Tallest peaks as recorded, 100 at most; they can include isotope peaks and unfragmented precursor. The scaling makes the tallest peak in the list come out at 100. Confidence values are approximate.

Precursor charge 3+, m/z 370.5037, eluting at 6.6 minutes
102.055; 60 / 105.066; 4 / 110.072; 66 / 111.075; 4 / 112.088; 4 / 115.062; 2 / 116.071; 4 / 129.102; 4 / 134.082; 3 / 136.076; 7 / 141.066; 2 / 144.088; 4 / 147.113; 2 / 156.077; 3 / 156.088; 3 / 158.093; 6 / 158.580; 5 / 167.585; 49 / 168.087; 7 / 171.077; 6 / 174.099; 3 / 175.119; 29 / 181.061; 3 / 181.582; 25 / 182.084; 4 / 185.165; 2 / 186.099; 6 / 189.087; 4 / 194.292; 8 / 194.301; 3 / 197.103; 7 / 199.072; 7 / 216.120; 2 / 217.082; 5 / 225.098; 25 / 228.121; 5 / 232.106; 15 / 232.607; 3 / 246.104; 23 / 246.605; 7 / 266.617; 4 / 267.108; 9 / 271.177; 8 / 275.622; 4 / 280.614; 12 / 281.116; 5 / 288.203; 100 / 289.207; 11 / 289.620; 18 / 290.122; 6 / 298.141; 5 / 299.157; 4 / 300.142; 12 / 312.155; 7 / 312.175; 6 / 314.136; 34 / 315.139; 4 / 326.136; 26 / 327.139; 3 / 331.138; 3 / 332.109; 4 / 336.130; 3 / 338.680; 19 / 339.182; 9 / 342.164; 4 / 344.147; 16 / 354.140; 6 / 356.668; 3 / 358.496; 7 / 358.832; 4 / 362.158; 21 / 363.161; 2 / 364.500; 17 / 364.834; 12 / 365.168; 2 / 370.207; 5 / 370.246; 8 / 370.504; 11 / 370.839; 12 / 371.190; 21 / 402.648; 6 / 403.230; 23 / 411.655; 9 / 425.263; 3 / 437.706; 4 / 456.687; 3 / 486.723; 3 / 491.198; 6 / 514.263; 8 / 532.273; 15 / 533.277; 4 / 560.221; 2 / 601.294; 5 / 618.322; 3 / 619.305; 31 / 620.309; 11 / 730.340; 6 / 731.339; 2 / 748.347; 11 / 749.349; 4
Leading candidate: HSHESQ[Deamidated]DLR
Confidence: firm, 99%
Molecular formula: C44H68N16O18; Calculated monoisotopic mass: 1108.4897 Da; Backbone bonds with an ion: 8 of 8; Organism: Homo sapiens; Measured neutral mass: 1108.489 Da; Stretches of unproven order: none
Identified fragments: 288.203 y2, 110.072 Imm-H, 102.055 Imm-E, 619.305 y5, 175.119 y1, 225.098 b2, 181.582 b3 2+, 403.230 y3, 246.104 b4 2+, 362.158 b3, 289.620 b5 2+, 364.500 precursor-H2O 3+, 344.147 b3-H2O, 532.273 y4, 370.839 precursor 3+ 13C, 280.614 b5-H2O 2+, 364.834 precursor-H2O 3+ 13C, 370.504 precursor 3+, 620.309 y5 13C, 289.207 y2 13C, 748.347 y6, 267.108 int(HE), 411.655 b7 2+, 271.177 y2-NH3, 514.263 y4-H2O, 199.072 int(ES-H2O), 197.103 a2, 246.605 b4 2+ 13C, 290.122 b5 2+ 13C, 730.340 y6-H2O, 354.140 b6 2+, 402.648 b7-H2O 2+, 491.198 b4, 158.093 y1-NH3, 217.082 int(ES), 601.294 y5-H2O, 281.116 b5-H2O 2+ 13C, 182.084 b3 2+ 13C, 533.277 y4 13C, 749.349 y6 13C, 111.075 Imm-H 13C, 189.087 int(ES-CO), 332.109 int(SQ[Deamidated]D), 112.088 Imm-R-NH3, 486.723 y8 2+, 363.161 b3 13C, 365.168 precursor-H2O 3+ 13C2, 560.221 b5-H2O, 731.339 y6-H2O 13C

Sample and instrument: organism=Homo sapiens. Conditions of this sample: material: blood plasma. Proteins were subjected to digestion with trypsin. The data were collected using HCD fragmentation.